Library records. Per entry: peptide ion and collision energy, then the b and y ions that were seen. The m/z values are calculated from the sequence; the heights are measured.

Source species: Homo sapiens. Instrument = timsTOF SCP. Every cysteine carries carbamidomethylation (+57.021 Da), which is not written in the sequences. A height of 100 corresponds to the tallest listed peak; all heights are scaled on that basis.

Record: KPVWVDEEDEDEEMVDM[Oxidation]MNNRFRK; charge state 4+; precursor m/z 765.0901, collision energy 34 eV
325.223 17 b3
360.717 31 y5²⁺
483.259 3 y7²⁺
511.303 18 b4
549.759 46 b9²⁺
556.776 6 y8²⁺
610.371 34 b5
614.280 100 b10²⁺
614.290 43 y9²⁺
663.824 33 y10²⁺
671.794 32 b11²⁺
725.398 15 b6
729.344 36 y11²⁺
793.865 39 y12²⁺
800.836 23 b13²⁺
854.441 25 b7
858.387 25 y13²⁺
915.891 30 b15²⁺
915.900 30 y14²⁺
980.422 52 y15²⁺
983.483 8 b8
1037.935 36 y16²⁺
1098.510 15 b9
1102.456 17 y17²⁺

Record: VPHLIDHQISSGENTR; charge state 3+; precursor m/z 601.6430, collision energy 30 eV
334.187 20 b3
390.210 47 y3
406.724 47 b7²⁺
470.754 44 b8²⁺
496.244 51 y9²⁺
519.252 36 y4
527.296 40 b9²⁺
560.355 30 b5
564.773 49 y10²⁺
570.812 31 b10²⁺
576.274 17 y5
622.287 65 y11²⁺
663.306 57 y6
675.382 45 b6
678.829 50 y12²⁺
707.360 35 b13²⁺
735.371 36 y13²⁺
750.338 100 y7
803.900 39 y14²⁺
812.441 45 b7
852.427 19 y15²⁺
863.422 48 y8
940.500 39 b8
991.480 12 y9
1243.566 28 y11

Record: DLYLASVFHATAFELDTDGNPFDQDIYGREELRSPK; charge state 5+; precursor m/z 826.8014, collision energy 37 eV
331.198 58 y3
392.182 57 b3
505.266 72 b4
576.303 70 b5
609.811 82 b11²⁺
617.831 87 y10²⁺
645.330 45 b12²⁺
674.373 62 y11²⁺
795.915 67 y13²⁺
853.429 75 y14²⁺
858.468 26 y7
926.963 63 y15²⁺
975.489 50 y16²⁺
1032.511 57 y17²⁺
1061.022 73 y18²⁺
1118.535 100 y19²⁺
1421.170 33 y24²⁺

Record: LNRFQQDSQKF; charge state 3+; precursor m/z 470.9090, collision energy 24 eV
294.181 84 y2
384.235 7 b3
422.240 74 y3
451.728 7 b7²⁺
495.244 84 b8²⁺
509.272 90 y4
514.246 74 y8²⁺
531.304 81 b4
592.296 100 y9²⁺
623.320 76 b10²⁺
624.299 35 y5
649.318 93 y10²⁺
659.362 81 b5
752.357 47 y6
787.421 72 b6
1117.538 45 b9

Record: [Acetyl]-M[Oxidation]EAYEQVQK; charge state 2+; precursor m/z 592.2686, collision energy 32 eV
275.171 65 y2
319.096 63 b2
374.240 58 y3
390.133 100 b3
502.298 43 y4
553.196 36 b4
631.341 95 y5
682.239 18 b5
794.404 65 y6
865.441 61 y7
994.484 24 y8

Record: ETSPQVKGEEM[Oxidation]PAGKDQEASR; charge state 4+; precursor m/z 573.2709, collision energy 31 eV
262.151 32 y2
318.130 21 b3
333.188 40 y3
445.720 25 y8²⁺
462.231 25 y4
529.765 100 y10²⁺
590.289 33 y5
705.316 53 y6
760.836 31 y14²⁺
874.418 53 y16²⁺
890.433 31 y8
961.470 34 y9
1014.963 4 b19²⁺
1058.522 45 y10

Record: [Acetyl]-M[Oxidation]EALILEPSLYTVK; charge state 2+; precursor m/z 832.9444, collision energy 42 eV
319.096 38 b2
347.229 22 y3
390.133 92 b3
503.217 100 b4
510.292 18 y4
616.301 23 b5
623.376 13 y5
710.408 22 y6
729.385 14 b6
807.461 49 y7
936.504 17 y8
1049.588 12 y9
1162.672 5 y10
1275.756 7 y11
1346.793 5 y12

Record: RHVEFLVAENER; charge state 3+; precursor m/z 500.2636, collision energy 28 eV
197.121 3 b3²⁺
294.167 35 b2
359.180 50 y6²⁺
418.204 20 y3
441.253 38 b7²⁺
489.256 12 y8²⁺
522.278 41 b4
547.247 40 y4
603.312 33 y10²⁺
618.284 100 y5
669.347 56 b5
717.353 46 y6
782.431 26 b6
830.437 30 y7

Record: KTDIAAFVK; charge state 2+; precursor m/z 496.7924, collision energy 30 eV
246.181 78 y2
345.177 53 b3
393.250 100 y3
458.261 45 b4
464.287 61 y4
529.298 40 b5
535.324 46 y5
600.335 50 b6
648.408 85 y6
747.404 88 b7
763.435 75 y7
846.472 53 b8
864.483 98 y8

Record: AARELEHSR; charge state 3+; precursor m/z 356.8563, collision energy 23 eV
262.151 49 y2
299.183 24 b3
399.210 84 y3
404.209 52 b7²⁺
428.225 68 b4
447.725 75 b8²⁺
463.744 55 y7²⁺
499.262 100 y8²⁺
528.253 44 y4
541.309 58 b5
641.337 13 y5
670.352 42 b6
770.379 27 y6

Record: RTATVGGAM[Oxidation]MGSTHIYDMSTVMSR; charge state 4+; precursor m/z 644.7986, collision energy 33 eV
293.669 100 b6²⁺
393.191 83 y3
430.241 60 b4
492.260 76 y4
529.309 27 b5
586.331 67 b6
593.308 39 y5
643.352 34 b7
680.340 69 y6
714.389 73 b8
744.358 64 b15²⁺
792.861 44 y14²⁺
811.380 55 y7
858.381 59 y15²⁺
861.425 65 b9
926.407 54 y8
931.899 27 y16²⁺
995.928 76 y18²⁺
1089.470 60 y9
1136.519 6 b12

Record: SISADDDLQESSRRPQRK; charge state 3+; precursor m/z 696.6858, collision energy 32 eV
474.219 45 b5
589.246 61 b6
692.892 66 y11²⁺
780.866 66 b14²⁺
807.919 45 y13²⁺
817.357 35 b8
944.467 100 y16²⁺

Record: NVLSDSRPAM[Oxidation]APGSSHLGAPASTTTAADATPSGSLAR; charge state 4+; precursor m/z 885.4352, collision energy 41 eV
344.193 77 y7²⁺
435.227 39 b8²⁺
529.262 35 b5
544.264 66 b10²⁺
579.782 44 b11²⁺
590.326 37 y6
656.819 14 b13²⁺
659.833 4 y14²⁺
687.378 100 y7
743.851 53 b15²⁺
772.395 40 b7
788.426 68 y8
859.463 31 y9
897.434 65 b18²⁺
932.952 59 b19²⁺
974.490 22 y10
1016.997 29 b21²⁺
1045.527 41 y11
1060.513 28 b22²⁺
1087.520 35 b10
1111.037 45 b23²⁺
1116.564 33 y12
1161.561 37 b24²⁺
1212.085 41 b25²⁺
1217.612 21 y13
1247.603 46 b26²⁺
1376.154 50 b29²⁺